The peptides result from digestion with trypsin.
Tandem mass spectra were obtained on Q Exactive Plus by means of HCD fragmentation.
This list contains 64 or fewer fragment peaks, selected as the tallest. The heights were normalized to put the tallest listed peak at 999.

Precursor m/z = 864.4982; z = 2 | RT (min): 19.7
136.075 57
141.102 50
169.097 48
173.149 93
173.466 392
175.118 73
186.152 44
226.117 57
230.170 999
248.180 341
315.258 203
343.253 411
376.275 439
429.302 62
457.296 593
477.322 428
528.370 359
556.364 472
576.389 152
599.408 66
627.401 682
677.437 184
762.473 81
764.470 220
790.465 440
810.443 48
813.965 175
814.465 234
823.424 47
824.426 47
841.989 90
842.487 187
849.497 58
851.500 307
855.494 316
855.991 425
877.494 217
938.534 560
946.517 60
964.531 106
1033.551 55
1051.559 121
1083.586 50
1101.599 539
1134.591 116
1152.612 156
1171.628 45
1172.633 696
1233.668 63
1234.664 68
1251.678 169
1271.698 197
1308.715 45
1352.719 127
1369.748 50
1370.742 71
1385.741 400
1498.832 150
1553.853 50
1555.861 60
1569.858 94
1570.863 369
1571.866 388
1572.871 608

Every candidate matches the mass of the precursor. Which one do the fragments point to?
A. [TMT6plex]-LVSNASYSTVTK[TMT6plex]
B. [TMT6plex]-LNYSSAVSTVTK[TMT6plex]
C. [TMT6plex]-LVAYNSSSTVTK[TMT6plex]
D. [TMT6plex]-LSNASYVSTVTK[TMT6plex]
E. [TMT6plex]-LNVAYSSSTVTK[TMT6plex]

Best fit: E
Matched ions (b and y): 12 for A, 14 for B, 16 for C, 12 for D and 22 for E.

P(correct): 99%
Interpreted peaks:
376.275	y1
477.322	y2
576.389	y3
677.437	y4
764.470	y5
851.500	y6
938.534	y7
1101.599	y8
1172.633	y9
1271.698	y10
1385.741	y11
343.253	b1
457.296	b2
556.364	b3
627.401	b4
790.465	b5
877.494	b6
964.531	b7
1051.559	b8
1152.612	b9
1251.678	b10
1352.719	b11
1083.586	y8-18
946.517	b7-18
1033.551	b8-18
1134.591	b9-18
1233.668	b10-18
315.258	a1
429.302	a2
528.370	a3
599.408	a4
762.473	a5
849.497	a6
855.494	precursor-18(2+)
855.991	precursor-17(2+)
136.075	imm(Y)
230.170	intact tag
1234.664	b10-18 isotope